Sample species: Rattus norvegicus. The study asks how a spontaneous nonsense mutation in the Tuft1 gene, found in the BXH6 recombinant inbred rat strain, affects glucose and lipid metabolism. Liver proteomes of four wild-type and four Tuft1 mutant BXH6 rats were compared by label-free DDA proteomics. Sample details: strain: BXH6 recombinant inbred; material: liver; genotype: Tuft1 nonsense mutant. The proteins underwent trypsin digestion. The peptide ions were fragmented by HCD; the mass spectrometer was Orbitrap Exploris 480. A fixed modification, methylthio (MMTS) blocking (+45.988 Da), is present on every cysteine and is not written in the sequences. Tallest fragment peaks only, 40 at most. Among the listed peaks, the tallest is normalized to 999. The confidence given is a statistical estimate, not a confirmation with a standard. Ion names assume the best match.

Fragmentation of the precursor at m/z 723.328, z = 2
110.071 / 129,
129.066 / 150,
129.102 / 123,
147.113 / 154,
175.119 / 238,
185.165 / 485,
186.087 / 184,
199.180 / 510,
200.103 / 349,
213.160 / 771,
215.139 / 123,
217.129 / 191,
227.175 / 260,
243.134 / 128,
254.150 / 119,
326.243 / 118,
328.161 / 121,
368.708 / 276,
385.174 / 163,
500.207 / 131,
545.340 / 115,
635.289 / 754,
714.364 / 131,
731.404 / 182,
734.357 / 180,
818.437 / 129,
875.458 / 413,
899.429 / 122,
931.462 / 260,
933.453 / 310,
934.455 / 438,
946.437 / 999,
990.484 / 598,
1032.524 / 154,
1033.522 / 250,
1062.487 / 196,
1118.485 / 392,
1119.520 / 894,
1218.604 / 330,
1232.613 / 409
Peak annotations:
- 129.066: b2
- 129.102: y1-H2O
- 147.113: y1
- 200.103: b3
- 328.161: b4
- 500.207: b6
- 635.289: y5
- 734.357: y6
- 946.437: y8
- 1118.485: y10
Ranked matches:
- AGAQGDPDVPECLK: very strong, 99%
PTMs: only the fixed ones
Calculated monoisotopic mass: 1444.6327 Da
Matched intensity: 28%
Precursor neutral mass: 1444.641 Da
Stretches of unproven order: A1-G2, G5-D6, P7-D8, P10-L13
Probable second peptide in the scan: VLIEDGSGEAVLSR/2 at m/z 722.89, with y1 175.119, b2 213.160, b3 326.243, y5 545.340, b7 714.364, y7 731.404, y8 818.437, y9 875.458, y10 990.484, y11 1119.520, y12 1232.613